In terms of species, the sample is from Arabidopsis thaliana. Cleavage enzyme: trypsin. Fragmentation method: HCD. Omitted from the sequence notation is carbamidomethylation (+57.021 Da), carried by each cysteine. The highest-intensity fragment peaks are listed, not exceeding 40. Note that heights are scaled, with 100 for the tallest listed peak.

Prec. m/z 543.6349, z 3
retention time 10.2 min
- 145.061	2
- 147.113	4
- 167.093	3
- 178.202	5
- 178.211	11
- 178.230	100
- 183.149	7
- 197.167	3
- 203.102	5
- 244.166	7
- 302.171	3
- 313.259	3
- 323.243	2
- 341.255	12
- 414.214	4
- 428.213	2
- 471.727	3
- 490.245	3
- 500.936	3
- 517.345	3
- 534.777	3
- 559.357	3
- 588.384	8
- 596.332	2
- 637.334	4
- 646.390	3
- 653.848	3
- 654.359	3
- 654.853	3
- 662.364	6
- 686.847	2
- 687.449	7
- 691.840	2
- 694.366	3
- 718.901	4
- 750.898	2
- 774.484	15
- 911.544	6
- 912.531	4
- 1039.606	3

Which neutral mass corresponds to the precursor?
The m/z less the proton mass (1.00728), all multiplied by 3, is 1627.883 Da.

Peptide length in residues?
14 residues in total.

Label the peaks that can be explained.
y1 +K	147.11
y4 +TLR	517.35
y5 +A	588.38
y6 +V	687.45
y7 +S	774.48
y8 +H	911.54
y9 +Q	1039.61
y11^2 +SM[Oxidation]	637.33
y12^2 +N	694.37
y13^2 +L	750.90
y13^3	500.94
b7^2	428.21
b8^2 +S	471.73
y12-CH4SO^2	662.36
y13-CH4SO^2	718.90
b6-CH4SO	654.36

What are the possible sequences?
KLNSM[Oxidation]QHSVATLRK - high, 99%